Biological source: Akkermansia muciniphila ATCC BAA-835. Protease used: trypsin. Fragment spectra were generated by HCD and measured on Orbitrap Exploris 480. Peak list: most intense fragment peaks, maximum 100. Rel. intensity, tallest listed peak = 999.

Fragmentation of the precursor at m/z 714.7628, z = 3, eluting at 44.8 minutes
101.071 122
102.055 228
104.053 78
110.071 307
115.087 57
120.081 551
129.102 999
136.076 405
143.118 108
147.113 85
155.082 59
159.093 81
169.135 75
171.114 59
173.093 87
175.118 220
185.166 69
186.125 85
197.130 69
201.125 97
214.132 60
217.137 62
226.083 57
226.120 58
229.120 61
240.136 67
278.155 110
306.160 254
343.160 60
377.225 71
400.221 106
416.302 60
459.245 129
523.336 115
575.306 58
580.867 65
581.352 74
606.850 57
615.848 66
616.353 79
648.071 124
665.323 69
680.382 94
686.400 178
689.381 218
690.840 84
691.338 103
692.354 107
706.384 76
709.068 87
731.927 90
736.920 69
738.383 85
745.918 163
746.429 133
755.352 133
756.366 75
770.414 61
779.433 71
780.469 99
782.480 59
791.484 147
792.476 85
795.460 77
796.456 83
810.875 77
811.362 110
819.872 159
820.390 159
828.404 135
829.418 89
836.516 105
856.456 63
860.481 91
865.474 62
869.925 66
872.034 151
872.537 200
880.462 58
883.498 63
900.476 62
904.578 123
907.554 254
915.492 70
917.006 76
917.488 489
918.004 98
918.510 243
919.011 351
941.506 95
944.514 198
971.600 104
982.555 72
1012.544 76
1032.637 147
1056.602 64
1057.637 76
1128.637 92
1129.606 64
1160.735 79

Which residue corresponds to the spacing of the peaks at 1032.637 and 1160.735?
The gap comes to 128.098. The residue that fits is lysine (K), residue mass 128.095.

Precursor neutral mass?
2141.267 Da, from (m/z − 1.00728) × 3.

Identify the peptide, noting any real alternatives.
#1 AEKAALEGLVKQLFVELKR (very high, 99%)

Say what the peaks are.
101.071 imm Q, 102.055 imm E, 120.081 imm F, 173.093 a2, 175.118 y1, 400.221 b4, 416.302 y3, 580.867 y9 2+, 648.071 y17 3+, 770.414 b8, 791.484 y6, 836.516 y14 2+, 865.474 b9-H2O, 872.034 y15 2+, 872.537 y15 2+ isotope, 883.498 b9, 904.578 y7, 907.554 y16 2+, 971.600 y17 2+, 982.555 b10, 1032.637 y8, 1160.735 y9